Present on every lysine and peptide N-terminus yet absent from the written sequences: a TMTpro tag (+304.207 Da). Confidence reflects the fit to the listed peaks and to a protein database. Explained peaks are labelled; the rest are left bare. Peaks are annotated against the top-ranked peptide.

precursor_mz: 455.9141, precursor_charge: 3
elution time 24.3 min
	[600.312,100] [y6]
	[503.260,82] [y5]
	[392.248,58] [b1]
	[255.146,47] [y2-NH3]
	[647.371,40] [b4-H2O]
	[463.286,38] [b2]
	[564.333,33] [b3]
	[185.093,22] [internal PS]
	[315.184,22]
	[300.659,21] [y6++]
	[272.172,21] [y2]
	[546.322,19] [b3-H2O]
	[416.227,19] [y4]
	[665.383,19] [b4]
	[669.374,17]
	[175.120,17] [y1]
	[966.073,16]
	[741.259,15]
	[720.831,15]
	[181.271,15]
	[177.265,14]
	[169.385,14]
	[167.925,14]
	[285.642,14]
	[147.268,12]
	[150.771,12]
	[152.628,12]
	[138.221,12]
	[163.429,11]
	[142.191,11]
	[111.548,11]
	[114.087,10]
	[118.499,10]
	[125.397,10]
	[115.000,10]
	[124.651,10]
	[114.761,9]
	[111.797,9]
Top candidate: SATTTPSGSPR
Reliability: confident
Other candidates: none
Elemental formula: C50[13C]7H97N15[15N]2O21 | Theoretical neutral mass: 1364.7220 Da | Mass error: -1.2 ppm | Cleavages seen: 9 of 10 | Protein: AP2-associated protein kinase 1 (Aak1, Q3UHJ0) | Order not fixed by the main ion series: G8-S9

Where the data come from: Source organism: Mus musculus. The study asks whether chronic fluoxetine treatment in young adulthood changes the synaptic proteome of the cerebral cortex in the Ts65Dn Down syndrome mouse model compared with euploid littermates. Male trisomic and euploid mice received fluoxetine or water from 28 to 88 days of age (4 per group), and synaptic fractions were compared by multiplexed quantitative proteomics. The sample: strain: Ts65Dn x B6C3F1 offspring; material: cerebral cortex synaptic fraction; extract: Triton-insoluble synaptic fraction. Digest: trypsin. MS/MS acquired on Orbitrap Fusion.